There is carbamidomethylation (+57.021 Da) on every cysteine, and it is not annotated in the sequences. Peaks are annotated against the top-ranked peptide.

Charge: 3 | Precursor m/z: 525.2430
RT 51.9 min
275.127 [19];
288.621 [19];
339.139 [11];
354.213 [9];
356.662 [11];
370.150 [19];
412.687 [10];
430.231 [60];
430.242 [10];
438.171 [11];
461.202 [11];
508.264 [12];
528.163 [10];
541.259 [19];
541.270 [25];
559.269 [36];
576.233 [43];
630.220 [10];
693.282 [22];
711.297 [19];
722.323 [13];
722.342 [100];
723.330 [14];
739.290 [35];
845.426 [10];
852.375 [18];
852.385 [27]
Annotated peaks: y4 = 430.231 | y5 = 559.269 | y6 = 722.342 | b2 = 275.127 | b3 = 461.202 | b4 = 576.233 | b4++ = 288.621 | b5 = 739.290 | b5++ = 370.150 | b6 = 852.375 | y5-H2O = 541.259 | a5 = 711.297
Candidate peptides:
#1 HHWDYLYEPDAK | firm
Modified residues: none | Chemical formula: C74H96N18O21 | Theoretical neutral mass: 1572.6997 Da | Mass error: +4.7 ppm | Backbone bonds with an ion: 7 of 11 | Precursor neutral mass: 1572.707 Da

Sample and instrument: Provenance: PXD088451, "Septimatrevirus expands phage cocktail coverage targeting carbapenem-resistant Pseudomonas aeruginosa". Proteins extracted in SDT buffer at 95°C, FASP digestion with trypsin, peptides extracted with formic acid/acetonitrile into PEG-preloaded vials; nanoLC (RSLC, 2-column, 108 min) DDA on timsTOF HT. Enzymatic digestion was performed using trypsin. Recorded on timsTOF HT.